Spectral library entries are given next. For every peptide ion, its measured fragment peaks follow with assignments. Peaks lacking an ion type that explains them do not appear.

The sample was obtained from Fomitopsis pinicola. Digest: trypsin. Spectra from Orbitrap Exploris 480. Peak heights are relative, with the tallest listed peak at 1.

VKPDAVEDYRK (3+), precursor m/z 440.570
129.1023/1.00 y1-H2O
130.0865/0.04 y1-NH3
136.0765/0.04 Y immonium
147.1133/0.05 y1
228.1716/0.03 b2
284.1241/0.15 int PDA
364.8493/0.04 y9+++
466.2765/0.14 y3
546.7686/0.13 y9++
581.3032/0.08 y4
710.3436/0.16 y5
809.4227/0.08 y6
880.4506/0.10 y7
995.4627/0.12 y8
Confidence: very strong, 99%